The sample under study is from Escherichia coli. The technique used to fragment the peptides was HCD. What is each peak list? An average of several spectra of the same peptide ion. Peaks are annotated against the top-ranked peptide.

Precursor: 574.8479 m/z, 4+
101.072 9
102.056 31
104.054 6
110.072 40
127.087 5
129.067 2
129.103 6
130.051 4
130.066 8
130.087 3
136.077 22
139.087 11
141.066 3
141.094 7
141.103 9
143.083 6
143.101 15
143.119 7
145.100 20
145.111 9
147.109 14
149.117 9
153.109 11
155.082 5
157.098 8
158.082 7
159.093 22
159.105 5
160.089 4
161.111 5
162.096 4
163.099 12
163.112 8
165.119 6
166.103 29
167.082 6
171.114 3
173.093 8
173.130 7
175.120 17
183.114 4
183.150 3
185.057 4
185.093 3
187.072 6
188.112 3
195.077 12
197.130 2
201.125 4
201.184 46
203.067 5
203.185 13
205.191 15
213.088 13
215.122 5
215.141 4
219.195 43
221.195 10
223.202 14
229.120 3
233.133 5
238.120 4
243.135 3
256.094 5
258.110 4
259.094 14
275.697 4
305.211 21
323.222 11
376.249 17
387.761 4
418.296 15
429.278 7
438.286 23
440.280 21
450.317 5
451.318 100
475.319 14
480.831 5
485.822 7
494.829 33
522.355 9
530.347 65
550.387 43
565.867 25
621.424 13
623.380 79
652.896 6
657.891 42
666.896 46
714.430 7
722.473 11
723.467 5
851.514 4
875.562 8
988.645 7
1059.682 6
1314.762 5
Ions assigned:
m/z 451.318: y(1) +K[+304.2054]
m/z 550.387: y(2) +V
m/z 275.697: y(2)(2+)
m/z 621.424: y(3) +A
m/z 722.473: y(4) +T
m/z 851.514: y(5) +E
m/z 387.761: b(4)(2+)
m/z 875.562: b(5) +T
m/z 438.286: b(5)(2+)
m/z 988.645: b(6) +I
m/z 494.829: b(6)(2+)
m/z 1059.682: b(7) +A
m/z 530.347: b(7)(2+)
m/z 565.867: b(8)(2+) +A
m/z 623.380: b(9)(2+) +D
m/z 666.896: b(10)(2+) +S
m/z 429.278: b(5)-H2O(2+)
m/z 485.822: b(6)-H2O(2+)
m/z 1314.762: b(10)-H2O
m/z 657.891: b(10)-H2O(2+)
m/z 714.430: b(11)-H2O(2+)
m/z 143.083: internal AA
m/z 143.119: internal AV-CO
m/z 145.100: internal TA-CO
m/z 155.082: internal TA-H2O
m/z 171.114: internal AV
m/z 173.093: internal TA
m/z 173.130: internal VT-CO
m/z 183.114: internal VT-H2O
m/z 185.057: internal DS-H2O
m/z 187.072: internal AD
m/z 197.130: internal TI-H2O
m/z 201.125: internal VT
m/z 203.067: internal DS
m/z 215.141: internal TI
m/z 243.135: internal IE
m/z 258.110: internal AAD
m/z 102.056: imm. E
m/z 305.211: whole tag
m/z 723.467: y(4) isotope
Best candidate: [+304.2054]-RVTITIAADSIETAVK[+304.2054]
Confidence in the match: high
Mods: an iTRAQ 8-plex tag on the N-terminus and an iTRAQ 8-plex tag on K16
Chemical formula: C87[13C]14H178N26[15N]2O31
Calculated monoisotopic mass: 2295.3623 Da
Cleavages seen: 12 of 15
Protein: Trigger factor (tig, P0A850)
Residues: 14-29
Order not shown by the fragments: R1-I4